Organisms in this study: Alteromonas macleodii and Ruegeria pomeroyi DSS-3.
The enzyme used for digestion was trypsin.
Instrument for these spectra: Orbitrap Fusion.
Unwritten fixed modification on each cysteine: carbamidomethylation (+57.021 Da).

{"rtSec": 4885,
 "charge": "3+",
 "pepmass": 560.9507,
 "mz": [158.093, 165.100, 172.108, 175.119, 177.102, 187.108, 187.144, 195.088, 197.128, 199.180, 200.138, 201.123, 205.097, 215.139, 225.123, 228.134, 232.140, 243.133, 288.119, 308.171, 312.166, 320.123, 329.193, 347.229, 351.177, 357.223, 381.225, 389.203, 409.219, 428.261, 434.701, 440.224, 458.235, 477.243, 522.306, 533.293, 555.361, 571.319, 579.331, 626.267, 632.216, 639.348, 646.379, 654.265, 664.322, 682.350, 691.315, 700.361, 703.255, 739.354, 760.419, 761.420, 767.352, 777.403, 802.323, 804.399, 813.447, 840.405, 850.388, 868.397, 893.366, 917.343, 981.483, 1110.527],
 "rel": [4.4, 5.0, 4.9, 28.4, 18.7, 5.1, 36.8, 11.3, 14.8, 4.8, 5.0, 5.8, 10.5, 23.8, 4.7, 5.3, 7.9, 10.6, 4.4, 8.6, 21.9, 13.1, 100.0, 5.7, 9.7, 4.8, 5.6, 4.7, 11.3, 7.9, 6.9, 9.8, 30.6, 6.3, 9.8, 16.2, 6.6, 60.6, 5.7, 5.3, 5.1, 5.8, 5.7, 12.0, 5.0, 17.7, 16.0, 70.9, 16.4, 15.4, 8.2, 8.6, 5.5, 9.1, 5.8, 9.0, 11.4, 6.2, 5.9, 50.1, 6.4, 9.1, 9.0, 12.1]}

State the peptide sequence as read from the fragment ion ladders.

From precursor m/z 560.9507 and charge 3+, the neutral mass comes to 1679.830 Da.

We read the y series from the C-terminus, starting from water plus a proton (19.018):
y1 175.119: +156.101 = R
y2 232.140: +57.021 = G
y3 329.193: +97.053 = P
y4 458.235: +129.042 = E
y5 571.319: +113.084 = L/I
y6 700.361: +129.042 = E
y7 813.447: +113.086 = L/I
Spacing between the final y ion and MH+: 867.39 = a gap that this step does not resolve

b-ion series, N-terminus onward, starting at 1.007 (a proton):
b2 215.139: +214.132 = maybe L/I + T; order not shown
b4 409.219: +194.080 = maybe G + H; order not shown
b5 522.306: +113.087 = L/I
b7 739.354: +217.048 = maybe C(+57.02) + G; order not shown
b8 868.397: +129.043 = E
b9 981.483: +113.086 = L/I
b10 1110.527: +129.044 = E

Reading, N- to C-terminus: {214.132}{194.080}L{217.048}ELELEPGR (unresolved stretches are given as masses). Any L could be I.

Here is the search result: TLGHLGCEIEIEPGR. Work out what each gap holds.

Gap 214.132 -> TL (214.132)
Gap 194.080 -> GH (194.080)
Gap 217.048 -> GC(cam) (217.052)
Calculated mass 1679.830 Da; observed 1679.830 Da.

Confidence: 0.99
Fragment matches:
158.09 y1-NH3
165.10 y3++
175.12 y1
187.14 a2
195.09 int GH
197.13 b2-H2O
215.14 b2
225.12 int EI-H2O
232.14 y2
243.13 int EI
308.17 int LGH
312.17 y3-NH3
329.19 y3
381.23 a4
409.22 b4
434.70 b8++
440.22 y4-H2O
458.24 y4
522.31 b5
571.32 y5
682.35 y6-H2O
700.36 y6
739.35 b7
813.45 y7
840.41 a8
850.39 b8-H2O
868.40 b8
981.48 b9
1110.53 b10
Probable second peptide in the scan: VNHPNEILNIGETVK [z=3] - y3 347.23, b3 351.18, y5 533.29, y6 646.38, b6 691.32, y7 760.42, b7 804.40